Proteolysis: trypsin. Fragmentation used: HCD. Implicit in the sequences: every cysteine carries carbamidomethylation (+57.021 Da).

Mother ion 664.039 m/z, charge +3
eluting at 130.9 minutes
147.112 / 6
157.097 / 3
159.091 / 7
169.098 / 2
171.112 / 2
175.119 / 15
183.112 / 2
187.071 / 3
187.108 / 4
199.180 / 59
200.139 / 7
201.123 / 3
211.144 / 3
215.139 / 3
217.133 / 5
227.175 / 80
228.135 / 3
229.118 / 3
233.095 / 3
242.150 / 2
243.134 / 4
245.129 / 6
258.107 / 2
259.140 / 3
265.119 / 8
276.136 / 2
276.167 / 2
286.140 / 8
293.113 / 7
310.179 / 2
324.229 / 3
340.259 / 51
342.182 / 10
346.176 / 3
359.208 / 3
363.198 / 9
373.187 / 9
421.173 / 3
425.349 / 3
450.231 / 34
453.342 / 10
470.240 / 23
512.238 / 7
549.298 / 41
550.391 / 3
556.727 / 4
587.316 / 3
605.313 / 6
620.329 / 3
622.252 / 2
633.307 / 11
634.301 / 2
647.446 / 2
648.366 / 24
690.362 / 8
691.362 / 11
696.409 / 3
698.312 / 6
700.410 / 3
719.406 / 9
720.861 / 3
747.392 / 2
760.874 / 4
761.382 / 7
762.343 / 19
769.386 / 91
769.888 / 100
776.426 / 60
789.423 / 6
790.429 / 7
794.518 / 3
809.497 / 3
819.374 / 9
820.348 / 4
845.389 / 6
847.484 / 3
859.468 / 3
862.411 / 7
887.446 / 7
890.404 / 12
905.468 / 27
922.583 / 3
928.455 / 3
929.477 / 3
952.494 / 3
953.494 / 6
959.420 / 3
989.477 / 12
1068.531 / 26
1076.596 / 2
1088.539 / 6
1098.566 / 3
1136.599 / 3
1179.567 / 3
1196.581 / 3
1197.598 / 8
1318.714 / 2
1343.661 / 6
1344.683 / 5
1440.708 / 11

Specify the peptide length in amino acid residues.
Its length is 18 residues.

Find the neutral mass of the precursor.
By the relation M = (m/z − 1.00728) × 3, M is 1989.095 Da.

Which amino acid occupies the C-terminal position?
The residue is arginine (R).

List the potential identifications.
LIIIPPFQYEGAVVSSTR [0.99]

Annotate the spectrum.
internal VS-H2O at 169.10; internal AV at 171.11; y1 at 175.12; internal EG at 187.07; internal VS at 187.11; a2 at 199.18; internal IP at 211.14; internal PF-CO at 217.13; b2 at 227.18; internal GAV at 228.14; internal PF at 245.13; internal EGA at 258.11; y2-NH3 at 259.14; internal YE-CO at 265.12; internal FQ at 276.14; y2 at 276.17; internal YE at 293.11; internal IIP at 324.23; b3 at 340.26; internal PPF at 342.18; y3-NH3 at 346.18; y3 at 363.20; internal PFQ at 373.19; internal QYE at 421.17; a4 at 425.35; y4 at 450.23; b4 at 453.34; internal PPFQ at 470.24; y5 at 549.30; b5 at 550.39; internal PPFQY at 633.31; b6 at 647.45; y6 at 648.37; y7 at 719.41; y13 2+ at 720.86; y14-NH3 2+ at 760.87; y14-NH3 2+ isotope at 761.38; internal PPFQYE at 762.34; y14 2+ at 769.39; y14 2+ isotope at 769.89; y8 at 776.43; b7 at 794.52; y9 at 905.47; b8 at 922.58; y10 at 1068.53; y11-NH3 at 1179.57; y11 at 1196.58; y12 at 1343.66; y13 at 1440.71

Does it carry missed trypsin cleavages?
No, none.

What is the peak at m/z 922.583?
What appears at m/z 922.583 is b8, namely the first 8 residues (LIIIPPFQ), charge 1+.

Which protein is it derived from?
Riboflavin biosynthesis protein (ribC, Q6MMW6, Bdellovibrio bacteriovorus), residues 150 to 167.

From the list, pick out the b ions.
b2, b3, b4, b5, b6, b7 and b8.